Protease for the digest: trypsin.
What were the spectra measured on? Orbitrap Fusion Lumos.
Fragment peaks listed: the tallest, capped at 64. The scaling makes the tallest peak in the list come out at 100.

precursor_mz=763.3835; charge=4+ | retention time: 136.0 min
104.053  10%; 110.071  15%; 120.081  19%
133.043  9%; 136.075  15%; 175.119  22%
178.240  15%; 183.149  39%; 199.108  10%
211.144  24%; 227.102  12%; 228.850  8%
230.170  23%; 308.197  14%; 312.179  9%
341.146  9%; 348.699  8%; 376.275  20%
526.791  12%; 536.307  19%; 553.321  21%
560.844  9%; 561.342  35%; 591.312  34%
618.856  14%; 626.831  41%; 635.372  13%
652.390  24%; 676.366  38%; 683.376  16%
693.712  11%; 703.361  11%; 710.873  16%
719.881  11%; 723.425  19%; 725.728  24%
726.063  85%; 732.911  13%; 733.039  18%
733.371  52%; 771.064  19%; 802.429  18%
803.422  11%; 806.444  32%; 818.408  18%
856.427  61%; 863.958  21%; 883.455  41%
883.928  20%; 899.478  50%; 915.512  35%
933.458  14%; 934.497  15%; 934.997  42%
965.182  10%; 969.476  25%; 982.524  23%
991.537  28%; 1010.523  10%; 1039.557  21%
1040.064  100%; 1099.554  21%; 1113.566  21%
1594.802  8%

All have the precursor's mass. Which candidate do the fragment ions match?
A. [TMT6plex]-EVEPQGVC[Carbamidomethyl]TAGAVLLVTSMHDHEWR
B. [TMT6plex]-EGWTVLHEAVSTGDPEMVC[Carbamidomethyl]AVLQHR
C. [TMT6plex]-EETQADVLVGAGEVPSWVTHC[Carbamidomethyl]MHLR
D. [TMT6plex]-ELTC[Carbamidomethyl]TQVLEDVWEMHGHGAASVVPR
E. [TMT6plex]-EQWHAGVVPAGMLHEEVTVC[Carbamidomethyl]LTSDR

B. How many b and y ions match? 1 for A, 18 for B, 1 for C, 2 for D and 3 for E.

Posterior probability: 99%
Fragment matches:
104.053 → M immonium
110.071 → H immonium
133.043 → C(cam) immonium
175.119 → y1
230.170 → cleaved tag
312.179 → y2
526.791 → b7(2+)
553.321 → y4
591.312 → b8(2+)
626.831 → b9(2+)
652.390 → y5
676.366 → b10(2+)
703.361 → b4
710.873 → b11-H2O(2+)
719.881 → b11(2+)
723.425 → y6
802.429 → b5
856.427 → b14(2+)
883.455 → y7
915.512 → b6
969.476 → b16(2+)
982.524 → y8
1113.566 → y9